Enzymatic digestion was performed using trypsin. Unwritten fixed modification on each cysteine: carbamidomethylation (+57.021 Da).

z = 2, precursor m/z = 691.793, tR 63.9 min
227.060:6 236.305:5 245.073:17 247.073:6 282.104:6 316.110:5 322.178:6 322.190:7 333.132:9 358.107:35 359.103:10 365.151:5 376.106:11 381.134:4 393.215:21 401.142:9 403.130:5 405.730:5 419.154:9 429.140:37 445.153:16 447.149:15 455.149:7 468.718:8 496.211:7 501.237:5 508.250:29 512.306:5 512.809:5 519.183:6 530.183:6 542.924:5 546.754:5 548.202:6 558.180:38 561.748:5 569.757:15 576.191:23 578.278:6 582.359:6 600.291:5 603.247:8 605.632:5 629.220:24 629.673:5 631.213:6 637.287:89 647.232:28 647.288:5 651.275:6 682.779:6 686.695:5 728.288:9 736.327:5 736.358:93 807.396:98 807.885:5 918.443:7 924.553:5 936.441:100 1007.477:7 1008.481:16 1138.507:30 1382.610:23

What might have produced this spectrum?
EDMAEAVEDAFR [99%]

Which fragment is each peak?
b2 (245.073); internal-DM (247.073); internal-EDA (316.110); y2 (322.190); b3-H2O (358.107); y3 (393.215); a4 (419.154); b4-H2O (429.140); b4 (447.149); y8^2 (468.718); y4 (508.250); b5-H2O (558.180); y10^2 (569.757); b5 (576.191); b6-H2O (629.220); y5 (637.287); b6 (647.232); precursor-H2O^2 (682.779); b7-H2O (728.288); y6 (736.358); y7 (807.396); y8-H2O (918.443); y8 (936.441); y9 (1007.477); y10 (1138.507)